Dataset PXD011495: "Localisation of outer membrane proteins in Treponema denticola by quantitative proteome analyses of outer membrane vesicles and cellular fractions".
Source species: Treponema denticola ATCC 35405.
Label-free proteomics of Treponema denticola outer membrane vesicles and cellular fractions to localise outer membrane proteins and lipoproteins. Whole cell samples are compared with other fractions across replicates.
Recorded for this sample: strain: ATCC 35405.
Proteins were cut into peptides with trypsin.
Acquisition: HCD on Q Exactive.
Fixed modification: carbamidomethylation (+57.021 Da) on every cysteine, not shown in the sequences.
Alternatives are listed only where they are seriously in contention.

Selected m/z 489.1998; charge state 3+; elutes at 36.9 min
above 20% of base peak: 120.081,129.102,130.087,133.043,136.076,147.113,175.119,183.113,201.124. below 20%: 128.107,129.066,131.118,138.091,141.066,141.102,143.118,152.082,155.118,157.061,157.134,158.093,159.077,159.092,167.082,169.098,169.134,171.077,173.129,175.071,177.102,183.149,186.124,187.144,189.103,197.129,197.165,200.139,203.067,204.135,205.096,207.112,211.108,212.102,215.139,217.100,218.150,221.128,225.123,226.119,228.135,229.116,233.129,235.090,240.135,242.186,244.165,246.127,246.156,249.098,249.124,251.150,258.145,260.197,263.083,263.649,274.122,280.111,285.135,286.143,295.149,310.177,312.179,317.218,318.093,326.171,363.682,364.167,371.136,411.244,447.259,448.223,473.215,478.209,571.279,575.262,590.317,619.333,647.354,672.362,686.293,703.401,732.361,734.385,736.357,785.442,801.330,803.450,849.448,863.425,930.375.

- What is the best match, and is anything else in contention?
  EVCFEDDCVHR 0.99

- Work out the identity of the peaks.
  y_1 = 175.119 | y_2 = 312.179 | y_3 = 411.244 | y_4 = 571.279 | y_4^2 = 286.143 | y_6 = 801.330 | y_7 = 930.375 | b_2 = 229.116 | y_1-NH3 = 158.093 | y_2-NH3 = 295.149 | b_2-H2O = 211.108 | b_3-H2O = 371.136 | a_2 = 201.124 | immonium F = 120.081 | immonium C(cam) = 133.043
Likely also present: STFHVYGTPNCGK/3 at m/z 489.90, with y_1 = 147.113 | y_2 = 204.135 | y_3 = 364.167 | b_4 = 473.215 | y_4 = 478.209 | y_5 = 575.262